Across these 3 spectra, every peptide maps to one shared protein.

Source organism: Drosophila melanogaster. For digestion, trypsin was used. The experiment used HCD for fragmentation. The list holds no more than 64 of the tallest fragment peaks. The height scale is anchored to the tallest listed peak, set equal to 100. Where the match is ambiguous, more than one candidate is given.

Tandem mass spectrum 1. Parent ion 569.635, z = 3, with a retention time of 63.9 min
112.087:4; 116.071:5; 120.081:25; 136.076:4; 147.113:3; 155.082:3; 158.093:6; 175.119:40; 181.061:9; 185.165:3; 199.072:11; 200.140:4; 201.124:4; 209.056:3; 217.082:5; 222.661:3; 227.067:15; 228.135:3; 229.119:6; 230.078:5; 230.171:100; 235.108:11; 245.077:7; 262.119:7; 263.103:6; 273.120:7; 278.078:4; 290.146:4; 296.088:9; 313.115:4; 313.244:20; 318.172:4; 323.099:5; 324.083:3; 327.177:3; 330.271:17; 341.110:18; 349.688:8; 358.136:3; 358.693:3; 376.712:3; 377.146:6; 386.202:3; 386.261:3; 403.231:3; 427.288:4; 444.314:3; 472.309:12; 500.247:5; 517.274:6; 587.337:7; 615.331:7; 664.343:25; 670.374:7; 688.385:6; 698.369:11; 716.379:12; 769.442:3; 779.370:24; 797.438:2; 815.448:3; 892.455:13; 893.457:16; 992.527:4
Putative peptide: EDNK[TMT6plex]VIDFNLDR (confidence 0.99)
Peak annotations: 175.119 y1+ | 290.146 y2+ | 403.231 y3+ | 517.274 y4+ | 664.343 y5+ | 779.370 y6+ | 892.455 y7+ | 245.077 b2+ | 716.379 b4+ | 358.693 b4++ | 815.448 b5+ | 158.093 y1-NH3+ | 273.120 y2-NH3+ | 386.202 y3-NH3+ | 500.247 y4-NH3+ | 227.067 b2-H2O+ | 341.110 b3-H2O+ | 698.369 b4-H2O+ | 349.688 b4-H2O++ | 797.438 b5-H2O+ | 217.082 a2+ | 688.385 a4+ | 200.140 internal NL-CO | 201.124 internal ID-CO | 228.135 internal NL | 229.119 internal ID | 230.078 internal DN | 235.108 internal DF-CO | 262.119 internal FN | 263.103 internal DF | 377.146 internal DFN | 444.314 internal NK[TMT6plex]-CO | 472.309 internal NK[TMT6plex] | 587.337 internal DNK[TMT6plex] | 112.087 R-NH3 immonium | 120.081 F immonium | 230.171 cleaved tag

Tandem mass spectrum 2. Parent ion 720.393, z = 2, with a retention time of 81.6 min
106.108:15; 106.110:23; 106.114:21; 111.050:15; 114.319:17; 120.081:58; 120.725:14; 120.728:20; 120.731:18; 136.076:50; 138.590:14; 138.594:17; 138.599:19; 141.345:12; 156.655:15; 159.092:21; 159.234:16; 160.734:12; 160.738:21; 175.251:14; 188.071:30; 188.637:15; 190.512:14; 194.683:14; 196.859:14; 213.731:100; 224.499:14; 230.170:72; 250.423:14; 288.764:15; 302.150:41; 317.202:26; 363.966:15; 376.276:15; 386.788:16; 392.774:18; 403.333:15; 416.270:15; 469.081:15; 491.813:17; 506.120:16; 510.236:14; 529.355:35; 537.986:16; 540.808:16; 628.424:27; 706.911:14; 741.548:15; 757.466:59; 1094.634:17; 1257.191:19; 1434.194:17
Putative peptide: [TMT6plex]-SVLVEFYAPW (confidence 0.99)
Peak annotations: 302.150 y2+ | 317.202 b1+ | 416.270 b2+ | 529.355 b3+ | 628.424 b4+ | 757.466 b5+ | 120.081 F immonium | 136.076 Y immonium | 159.092 W immonium | 230.170 cleaved tag

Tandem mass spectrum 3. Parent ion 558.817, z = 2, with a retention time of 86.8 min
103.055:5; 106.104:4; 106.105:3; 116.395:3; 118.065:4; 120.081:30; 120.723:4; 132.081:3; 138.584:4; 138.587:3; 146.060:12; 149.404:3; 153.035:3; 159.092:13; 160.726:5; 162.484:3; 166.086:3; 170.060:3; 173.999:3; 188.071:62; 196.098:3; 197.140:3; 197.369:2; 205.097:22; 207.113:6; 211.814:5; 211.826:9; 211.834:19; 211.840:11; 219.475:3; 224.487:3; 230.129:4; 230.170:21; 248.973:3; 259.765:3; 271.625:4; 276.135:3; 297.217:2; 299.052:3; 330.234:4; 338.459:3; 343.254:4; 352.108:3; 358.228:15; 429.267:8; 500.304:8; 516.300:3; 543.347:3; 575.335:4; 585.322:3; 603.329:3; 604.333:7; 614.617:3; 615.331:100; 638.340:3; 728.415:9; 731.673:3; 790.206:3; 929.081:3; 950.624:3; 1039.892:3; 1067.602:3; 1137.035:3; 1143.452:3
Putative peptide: [TMT6plex]-QAADIIAW (confidence 0.99)
Peak annotations: 205.097 y1+ | 276.135 y2+ | 358.228 b1+ | 429.267 b2+ | 500.304 b3+ | 615.331 b4+ | 728.415 b5+ | 330.234 a1+ | 159.092 W immonium | 230.170 cleaved tag

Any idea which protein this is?
Protein disulfide-isomerase (Pdi, P54399).

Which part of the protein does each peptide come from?
QAADIIAW (121-128), SVLVEFYAPW (387-396), EDNKVIDFNLDR (449-460).

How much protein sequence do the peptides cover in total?
30 of its 496 residues (6%).